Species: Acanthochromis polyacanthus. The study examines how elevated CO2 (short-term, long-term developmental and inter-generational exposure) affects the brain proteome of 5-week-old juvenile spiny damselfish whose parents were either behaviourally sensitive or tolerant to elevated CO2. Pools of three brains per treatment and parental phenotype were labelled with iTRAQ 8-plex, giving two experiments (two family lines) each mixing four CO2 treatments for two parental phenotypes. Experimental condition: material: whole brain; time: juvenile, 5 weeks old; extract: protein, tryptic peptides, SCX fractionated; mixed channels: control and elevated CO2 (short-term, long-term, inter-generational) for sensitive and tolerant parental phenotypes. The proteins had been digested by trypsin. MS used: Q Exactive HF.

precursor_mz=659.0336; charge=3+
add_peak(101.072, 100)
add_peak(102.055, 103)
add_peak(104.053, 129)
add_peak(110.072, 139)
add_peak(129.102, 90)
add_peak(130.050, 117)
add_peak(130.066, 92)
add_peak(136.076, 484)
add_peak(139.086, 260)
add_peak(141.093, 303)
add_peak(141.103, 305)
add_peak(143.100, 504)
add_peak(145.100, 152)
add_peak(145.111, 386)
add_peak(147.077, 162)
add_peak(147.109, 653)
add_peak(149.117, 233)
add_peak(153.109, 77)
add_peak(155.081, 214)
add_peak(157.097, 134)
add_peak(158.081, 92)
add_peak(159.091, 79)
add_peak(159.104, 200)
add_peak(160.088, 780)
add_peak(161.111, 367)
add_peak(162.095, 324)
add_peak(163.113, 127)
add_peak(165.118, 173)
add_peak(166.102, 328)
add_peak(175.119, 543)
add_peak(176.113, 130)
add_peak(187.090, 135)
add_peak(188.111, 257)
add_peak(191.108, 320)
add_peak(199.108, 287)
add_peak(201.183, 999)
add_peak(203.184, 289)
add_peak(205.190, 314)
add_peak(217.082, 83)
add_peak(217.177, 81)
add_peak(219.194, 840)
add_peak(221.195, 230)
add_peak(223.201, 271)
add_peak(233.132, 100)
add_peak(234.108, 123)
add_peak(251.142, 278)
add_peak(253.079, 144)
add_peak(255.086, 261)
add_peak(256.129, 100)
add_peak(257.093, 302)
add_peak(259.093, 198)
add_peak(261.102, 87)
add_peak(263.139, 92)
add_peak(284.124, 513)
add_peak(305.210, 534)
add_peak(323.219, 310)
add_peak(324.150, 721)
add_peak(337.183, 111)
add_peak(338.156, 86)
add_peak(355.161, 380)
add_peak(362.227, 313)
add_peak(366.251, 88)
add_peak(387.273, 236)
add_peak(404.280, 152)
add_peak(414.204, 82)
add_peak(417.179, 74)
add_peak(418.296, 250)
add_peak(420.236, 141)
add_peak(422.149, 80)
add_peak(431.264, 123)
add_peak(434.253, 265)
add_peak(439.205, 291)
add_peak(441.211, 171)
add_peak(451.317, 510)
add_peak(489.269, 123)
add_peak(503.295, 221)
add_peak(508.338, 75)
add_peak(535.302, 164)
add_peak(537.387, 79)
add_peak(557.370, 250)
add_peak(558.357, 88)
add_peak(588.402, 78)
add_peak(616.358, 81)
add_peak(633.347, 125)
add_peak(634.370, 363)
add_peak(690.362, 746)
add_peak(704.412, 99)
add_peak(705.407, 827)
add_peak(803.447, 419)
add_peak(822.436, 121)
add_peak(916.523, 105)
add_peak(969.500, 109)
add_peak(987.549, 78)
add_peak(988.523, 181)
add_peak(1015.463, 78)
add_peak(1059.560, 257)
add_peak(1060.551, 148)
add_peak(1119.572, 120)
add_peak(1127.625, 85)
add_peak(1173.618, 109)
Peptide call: [+304.2054]-ETVAPGEALLGMDLVR (prob. 99%)
Precursor mass error: +1.4 ppm; Matched intensity: 22%; Cleavages seen: 12 of 15; Residues whose order the peaks leave open: G6-E7, M12-D13, L14-V15
Fragment annotation: Imm-E at 102.055; Imm-M at 104.053; y1 at 175.119; whole tag at 305.210; y3 at 387.273; b1 at 434.253; b2 at 535.302; b3-18 at 616.358; y5 at 633.347; b3 at 634.370; y6 at 690.362; b4 at 705.407; y7 at 803.447; y8 at 916.523; y9 at 987.549; b7 at 988.523; b8 at 1059.560; y11 at 1173.618